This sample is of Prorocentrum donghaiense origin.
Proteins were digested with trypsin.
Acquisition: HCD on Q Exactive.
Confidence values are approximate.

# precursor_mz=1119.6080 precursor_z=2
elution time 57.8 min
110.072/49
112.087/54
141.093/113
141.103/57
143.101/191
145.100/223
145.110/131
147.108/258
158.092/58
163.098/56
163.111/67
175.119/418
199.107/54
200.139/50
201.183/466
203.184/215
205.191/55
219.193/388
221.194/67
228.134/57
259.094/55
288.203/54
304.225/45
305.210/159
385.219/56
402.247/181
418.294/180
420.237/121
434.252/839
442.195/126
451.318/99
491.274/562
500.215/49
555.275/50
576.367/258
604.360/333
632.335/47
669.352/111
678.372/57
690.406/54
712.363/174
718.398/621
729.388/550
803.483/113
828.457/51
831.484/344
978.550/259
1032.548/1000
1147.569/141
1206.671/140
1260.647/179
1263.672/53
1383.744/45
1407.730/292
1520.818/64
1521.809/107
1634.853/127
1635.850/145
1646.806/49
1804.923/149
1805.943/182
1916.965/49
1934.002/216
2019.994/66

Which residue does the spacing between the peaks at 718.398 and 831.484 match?
The gap comes to 113.086. The residue that fits is leucine or isoleucine (L/I), residue mass 113.084.

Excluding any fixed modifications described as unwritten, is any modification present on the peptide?
Yes; an iTRAQ 8-plex tag on the N-terminus.

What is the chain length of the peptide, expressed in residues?
17 residues long.

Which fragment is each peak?
- 175.12: y1
- 288.20: y2
- 402.25: y3
- 632.34: y5
- 729.39: y6
- 828.46: y7
- 1032.55: y9
- 1147.57: y10
- 1260.65: y11
- 1407.73: y12
- 1520.82: y13
- 1634.85: y14
- 1804.92: y16
- 434.25: b1
- 491.27: b2
- 604.36: b3
- 718.40: b4
- 831.48: b5
- 978.55: b6
- 1206.67: b8
- 1263.67: b9
- 158.09: y1-NH3
- 385.22: y3-NH3
- 712.36: y6-NH3
- 1934.00: b15-NH3
- 576.37: a3
- 690.41: a4
- 199.11: int(PT)
- 200.14: int(IN-CO)
- 228.13: int(IN)
- 442.20: int(PTEN)
- 555.28: int(PTENL)
- 112.09: imm R-NH3
- 305.21: cleaved tag
- 1521.81: y13 iso1
- 1635.85: y14 iso1

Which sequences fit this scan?
* [iTRAQ8plex]-EGINIFLDGFVPTENLR (99%)